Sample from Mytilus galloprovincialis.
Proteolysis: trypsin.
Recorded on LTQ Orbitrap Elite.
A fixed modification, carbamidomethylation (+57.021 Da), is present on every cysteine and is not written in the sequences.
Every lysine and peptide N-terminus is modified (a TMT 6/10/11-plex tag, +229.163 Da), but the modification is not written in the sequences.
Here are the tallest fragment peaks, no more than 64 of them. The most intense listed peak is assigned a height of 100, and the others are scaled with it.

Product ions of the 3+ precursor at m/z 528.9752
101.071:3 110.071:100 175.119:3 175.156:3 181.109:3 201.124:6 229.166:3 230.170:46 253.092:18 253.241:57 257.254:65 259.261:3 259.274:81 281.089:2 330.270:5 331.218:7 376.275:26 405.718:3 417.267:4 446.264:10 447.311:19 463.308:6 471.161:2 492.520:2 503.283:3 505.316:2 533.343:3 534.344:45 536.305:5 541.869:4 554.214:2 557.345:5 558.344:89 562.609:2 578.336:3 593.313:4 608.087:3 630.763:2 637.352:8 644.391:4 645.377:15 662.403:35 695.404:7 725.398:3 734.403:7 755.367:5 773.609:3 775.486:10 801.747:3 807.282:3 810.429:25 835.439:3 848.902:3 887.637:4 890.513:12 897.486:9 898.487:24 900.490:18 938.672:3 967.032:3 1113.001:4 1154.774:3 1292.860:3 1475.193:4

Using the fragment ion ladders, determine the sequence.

The precursor at m/z 528.9752, charge 3+, has a neutral mass of 1583.904 Da.

Stepping through the y ions from the C-terminus, beginning from water plus a proton (19.018):
y1 376.275: +357.257 = K(+229.16)
y2 447.311: +71.036 = A
y3 534.344: +87.033 = S
y4 662.403: +128.059 = Q
y5 775.486: +113.083 = L/I
y6 890.513: +115.027 = D
Interval from the last y ion to the full peptide (MH+): 694.40 = a gap, left open

b series, read from the N-terminus, starting from a proton (1.007):
b1 331.218: +330.211 = T with the terminal +229.16
b3 558.344: +227.126 = a gap consistent with A + R, or L/I + N, or Q + V
b4 695.404: +137.060 = H
b5 810.429: +115.025 = D

These steps get as far as T[gap 227.126]HDLQSAK, leaving the gaps open. I and L are not distinguished.

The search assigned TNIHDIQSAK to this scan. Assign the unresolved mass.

227.126 Da is NI, whose residues add up to 227.127.
Whole peptide: calculated 1583.904 Da, measured 1583.904.

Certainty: confident, 99%
Assigned peaks: 376.275 [y_1], 447.311 [y_2], 534.344 [y_3], 662.403 [y_4], 775.486 [y_5], 890.513 [y_6], 331.218 [b_1], 558.344 [b_3], 695.404 [b_4], 810.429 [b_5], 405.718 [b_5^2], 644.391 [y_4-H2O], 645.377 [y_4-NH3], 417.267 [a_2], 253.092 [internal HD], 101.071 [immonium Q], 110.071 [immonium H], 230.170 [intact tag]